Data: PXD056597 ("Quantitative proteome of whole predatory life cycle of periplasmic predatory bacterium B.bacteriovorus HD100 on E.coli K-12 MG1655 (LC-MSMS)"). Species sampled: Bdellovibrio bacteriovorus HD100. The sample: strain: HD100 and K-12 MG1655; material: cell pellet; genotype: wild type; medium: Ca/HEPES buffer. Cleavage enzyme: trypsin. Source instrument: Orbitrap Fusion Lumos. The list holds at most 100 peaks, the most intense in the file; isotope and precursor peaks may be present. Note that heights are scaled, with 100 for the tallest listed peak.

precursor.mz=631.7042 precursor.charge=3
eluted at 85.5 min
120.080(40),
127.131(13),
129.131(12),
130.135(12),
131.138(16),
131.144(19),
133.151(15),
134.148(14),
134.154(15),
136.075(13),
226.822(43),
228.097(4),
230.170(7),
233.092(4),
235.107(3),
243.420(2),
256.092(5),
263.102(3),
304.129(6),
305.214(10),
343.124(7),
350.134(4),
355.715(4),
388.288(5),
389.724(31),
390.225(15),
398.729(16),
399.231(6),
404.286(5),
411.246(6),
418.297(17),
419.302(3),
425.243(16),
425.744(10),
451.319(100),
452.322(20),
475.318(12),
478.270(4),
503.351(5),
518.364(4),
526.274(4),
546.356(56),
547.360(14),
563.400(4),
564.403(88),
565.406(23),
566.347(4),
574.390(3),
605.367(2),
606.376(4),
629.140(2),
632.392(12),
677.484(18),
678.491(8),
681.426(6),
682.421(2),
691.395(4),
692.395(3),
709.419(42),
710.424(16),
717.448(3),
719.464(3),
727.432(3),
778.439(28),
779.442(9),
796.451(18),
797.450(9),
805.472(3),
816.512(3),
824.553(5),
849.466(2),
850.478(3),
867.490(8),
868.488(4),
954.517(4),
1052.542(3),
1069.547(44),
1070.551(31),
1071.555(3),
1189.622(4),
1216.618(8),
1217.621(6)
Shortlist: {"(+304.21)-LGAYSASDFLLK(+304.21)": 0.99}
Mods: a TMTpro tag on the N-terminus and a TMTpro tag on K12
Calculated mass: 1892.0904 Da
Share of listed intensity explained: 75%
Cleavages seen: 11 of 11
Protein: Phage related tail fibre protein (Bd2565, Q6MK48)
Observed mass: 1892.091 Da
Order not fixed by the main ion series: none
Peaks accounted for: 120.08 imm(F), 127.13 tag reporter, 129.13 tag reporter, 130.14 tag reporter, 131.14 tag reporter, 131.14 tag reporter, 133.15 tag reporter, 134.15 tag reporter, 134.15 tag reporter, 136.08 imm(Y), 235.11 int AY, 263.10 int DF, 305.21 tag ion, 350.13 int SDF, 418.30 b1, 419.30 b1 M+1, 451.32 y1, 452.32 y1 M+1, 475.32 b2, 518.36 a3, 546.36 b3, 547.36 b3 M+1, 564.40 y2, 565.41 y2 M+1, 677.48 y3, 678.49 y3 M+1, 681.43 a4, 709.42 b4, 710.42 b4 M+1, 778.44 b5-H2O, 779.44 b5-H2O M+1, 796.45 b5, 797.45 b5 M+1, 824.55 y4, 867.49 b6, 868.49 b6 M+1, 954.52 b7, 1069.55 b8, 1070.55 b8 M+1, 1071.56 b8 M+2, 1216.62 b9, 1217.62 b9 M+1